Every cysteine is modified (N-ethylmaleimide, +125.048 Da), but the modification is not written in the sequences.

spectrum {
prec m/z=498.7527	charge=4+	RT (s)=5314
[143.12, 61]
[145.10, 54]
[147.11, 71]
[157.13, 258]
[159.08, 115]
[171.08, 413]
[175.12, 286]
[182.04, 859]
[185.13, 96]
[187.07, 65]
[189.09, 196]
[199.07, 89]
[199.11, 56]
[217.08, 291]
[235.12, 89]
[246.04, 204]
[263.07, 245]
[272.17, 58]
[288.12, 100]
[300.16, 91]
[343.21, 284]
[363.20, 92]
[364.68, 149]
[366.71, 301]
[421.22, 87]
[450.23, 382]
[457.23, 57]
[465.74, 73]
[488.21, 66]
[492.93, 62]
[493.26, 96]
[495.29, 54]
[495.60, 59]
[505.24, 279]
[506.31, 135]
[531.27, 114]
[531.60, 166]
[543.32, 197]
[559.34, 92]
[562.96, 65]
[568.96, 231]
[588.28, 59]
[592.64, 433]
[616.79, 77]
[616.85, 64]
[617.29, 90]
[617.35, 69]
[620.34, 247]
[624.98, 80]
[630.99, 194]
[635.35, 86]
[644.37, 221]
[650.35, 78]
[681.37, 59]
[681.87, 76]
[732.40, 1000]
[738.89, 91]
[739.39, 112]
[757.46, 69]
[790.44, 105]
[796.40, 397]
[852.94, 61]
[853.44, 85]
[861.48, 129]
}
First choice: TDALDDEDKKAGLGLSSTR
Conf.: 99%
Not ruled out: none close
Modifications: none
Chemical formula: C81H138N24O34
Precursor mass error: +0.5 ppm
Explained intensity: 42%
Backbone bonds with an ion: 15 of 18
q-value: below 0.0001
Precursor neutral mass: 1990.982 Da
Annotation: 175.12: y1; 189.09: a2; 199.07: b2-18; 217.08: b2; 288.12: b3; 300.16: internal DAL; 363.20: y3; 450.23: y4; 492.93: y14^3; 493.26: y14^3 13C; 495.29: y10^2; 531.27: y15^3; 531.60: y15^3 13C; 559.34: y11^2; 568.96: y16^3; 592.64: y17^3; 616.85: y12^2; 617.35: y12^2 13C; 620.34: y6; 630.99: y18^3; 681.37: y13^2; 681.87: y13^2 13C; 738.89: y14^2; 739.39: y14^2 13C; 790.44: y8; 796.40: y15^2; 852.94: y16^2; 853.44: y16^2 13C; 861.48: y9

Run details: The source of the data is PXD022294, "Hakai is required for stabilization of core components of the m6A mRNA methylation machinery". Biological source: Drosophila melanogaster. Experimental condition: strain: S2R+; material: cells; genotype: control knockdown (lacZ dsRNA). Proteins were proteolysed with trypsin. MS2 spectra: HCD, acquired on Q Exactive Plus.